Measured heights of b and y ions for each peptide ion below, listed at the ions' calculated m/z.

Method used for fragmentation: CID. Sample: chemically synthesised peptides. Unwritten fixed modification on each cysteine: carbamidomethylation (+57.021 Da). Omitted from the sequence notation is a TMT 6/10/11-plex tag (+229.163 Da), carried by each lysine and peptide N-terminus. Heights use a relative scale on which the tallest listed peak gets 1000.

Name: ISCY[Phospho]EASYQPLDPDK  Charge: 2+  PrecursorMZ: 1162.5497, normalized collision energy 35
<peaks>
1981.85 [10] [y14]
1948.82 [60] [b14]
1736.74 [590] [b12]
1621.72 [50] [b11]
1508.63 [10] [b10]
1411.58 [360] [b9]
1362.71 [20] [y10]
1291.67 [40] [y9]
1283.52 [50] [b8]
1204.64 [30] [y8]
1120.46 [50] [b7]
1041.58 [50] [y7]
1033.43 [100] [b6]
991.43 [20] [y14++]
962.39 [70] [b5]
913.52 [350] [y6]
833.35 [20] [b4]
816.47 [20] [y5]
703.38 [70] [y4]
590.32 [50] [b3]
588.36 [1000] [y3]
491.30 [20] [y2]
430.29 [20] [b2]
376.28 [250] [y1]
343.25 [20] [b1]
</peaks>

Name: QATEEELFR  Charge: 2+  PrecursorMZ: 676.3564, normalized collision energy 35
<peaks>
1177.59 [290] [b8]
1030.53 [580] [b7]
994.48 [650] [y8]
923.45 [290] [y7]
917.44 [1000] [b6]
822.40 [100] [y6]
788.40 [630] [b5]
693.36 [430] [y5]
659.36 [530] [b4]
564.31 [610] [y4]
530.31 [160] [b3]
435.27 [570] [y3]
429.27 [200] [b2]
358.23 [420] [b1]
322.19 [40] [y2]
</peaks>

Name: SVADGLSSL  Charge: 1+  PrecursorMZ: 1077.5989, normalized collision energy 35
<peaks>
946.50 [200] [b8]
859.47 [310] [b7]
772.44 [480] [b6]
659.36 [270] [b5]
602.33 [1000] [b4]
487.31 [130] [b3]
416.27 [110] [b2]
317.20 [30] [b1]
</peaks>

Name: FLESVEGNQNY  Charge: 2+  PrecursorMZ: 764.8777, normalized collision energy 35
<peaks>
1233.63 [330] [b9]
1152.52 [20] [y10]
1105.57 [240] [b8]
1039.43 [50] [y9]
991.53 [110] [b7]
934.51 [640] [b6]
910.39 [140] [y8]
823.36 [50] [y7]
805.47 [1000] [b5]
724.29 [560] [y6]
706.40 [140] [b4]
619.37 [320] [b3]
595.25 [190] [y5]
538.23 [40] [y4]
490.32 [110] [b2]
424.18 [60] [y3]
377.24 [50] [b1]
296.12 [120] [y2]
</peaks>

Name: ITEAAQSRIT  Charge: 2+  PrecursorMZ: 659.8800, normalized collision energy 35
<peaks>
976.51 [460] [y9]
930.51 [50] [b7]
875.46 [100] [y8]
843.48 [190] [b6]
746.42 [300] [y7]
715.42 [190] [b5]
675.38 [60] [y6]
644.38 [200] [b4]
604.34 [30] [y5]
600.35 [300] [b9++]
573.34 [240] [b3]
543.81 [1000] [b8++]
476.28 [20] [y4]
444.30 [50] [b2]
389.25 [10] [y3]
343.25 [140] [b1]
338.19 [20] [y6++]
</peaks>

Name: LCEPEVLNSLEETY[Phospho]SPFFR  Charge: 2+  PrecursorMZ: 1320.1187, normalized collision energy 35
<peaks>
1986.90 [20] [b14]
1910.86 [40] [y15]
1781.81 [70] [y14]
1743.87 [40] [b13]
1682.75 [120] [y13]
1642.82 [120] [b12]
1569.66 [100] [y12]
1513.78 [150] [b11]
1455.62 [130] [y11]
1384.73 [70] [b10]
1368.59 [60] [y10]
1271.65 [1000] [b9]
1255.50 [240] [y9]
1184.62 [170] [b8]
1149.00 [30] [y18++]
1126.46 [70] [y8]
1070.58 [160] [b7]
1068.98 [30] [y17++]
1004.46 [20] [y16++]
997.42 [180] [y7]
957.49 [190] [b6]
955.93 [20] [y15++]
896.37 [50] [y6]
858.42 [200] [b5]
729.38 [10] [b4]
728.31 [10] [y11++]
653.34 [60] [y5]
632.33 [260] [b3]
566.31 [80] [y4]
503.28 [70] [b2]
</peaks>

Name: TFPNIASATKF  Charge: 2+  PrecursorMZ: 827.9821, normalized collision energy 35
<peaks>
1324.75 [200] [y10]
1177.68 [1000] [y9]
1132.62 [80] [b9]
1080.63 [70] [y8]
1031.57 [70] [b8]
966.58 [90] [y7]
960.54 [80] [b7]
873.50 [160] [b6]
853.50 [380] [y6]
802.47 [190] [b5]
782.46 [280] [y5]
745.44 [610] [b10++]
695.43 [120] [y4]
689.38 [160] [b4]
662.88 [40] [y10++]
624.39 [150] [y3]
589.34 [20] [y9++]
523.34 [110] [y2]
478.29 [400] [b2]
331.22 [230] [b1]
</peaks>